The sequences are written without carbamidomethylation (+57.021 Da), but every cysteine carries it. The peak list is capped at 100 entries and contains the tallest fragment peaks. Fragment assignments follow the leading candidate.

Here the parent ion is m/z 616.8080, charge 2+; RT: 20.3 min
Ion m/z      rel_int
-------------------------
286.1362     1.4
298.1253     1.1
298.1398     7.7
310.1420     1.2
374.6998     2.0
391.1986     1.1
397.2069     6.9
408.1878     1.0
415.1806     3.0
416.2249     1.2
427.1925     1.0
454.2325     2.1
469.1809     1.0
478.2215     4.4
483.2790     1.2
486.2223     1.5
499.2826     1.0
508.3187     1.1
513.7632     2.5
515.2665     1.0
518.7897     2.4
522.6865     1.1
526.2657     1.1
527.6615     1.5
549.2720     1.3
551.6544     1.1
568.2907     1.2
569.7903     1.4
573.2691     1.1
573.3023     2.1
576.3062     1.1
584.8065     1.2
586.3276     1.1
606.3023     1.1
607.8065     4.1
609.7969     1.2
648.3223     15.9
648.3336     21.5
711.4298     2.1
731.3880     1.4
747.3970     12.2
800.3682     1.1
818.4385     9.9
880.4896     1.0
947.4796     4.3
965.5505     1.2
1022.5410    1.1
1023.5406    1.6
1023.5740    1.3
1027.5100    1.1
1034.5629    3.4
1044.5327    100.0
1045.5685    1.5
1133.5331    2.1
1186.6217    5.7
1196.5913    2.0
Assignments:
mz,ion
391.1986,y3 +SER
478.2215,y4 +S
648.3336,y6 +GL
747.3970,y7 +V
818.4385,y8 +A
947.4796,y9 +E
1044.5327,y10 +P
573.3023,y11++ +T
286.1362,b3 +STP
415.1806,b4 +E
486.2223,b5 +A
1027.5100,y10-NH3
513.7632,y10-H2O++
607.8065,precursor-H2O++
298.1398,int PEA
397.2069,int PEAV
454.2325,int PEAVG
Possible peptides:
#1 STPEAVGLSSER (prob. 99%)
Bond coverage: 8 of 11
Source protein: Beta-lactamase family protein (CCNA_03294, A0A0H3CB89)
Protein's organism: Caulobacter vibrioides

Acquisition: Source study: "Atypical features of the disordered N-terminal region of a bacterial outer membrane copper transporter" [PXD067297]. Material from Caulobacter vibrioides NA1000 was analysed. The sample: strain: NA1000; medium: PYE. The protease used was trypsin. Analysis was carried out on timsTOF Pro.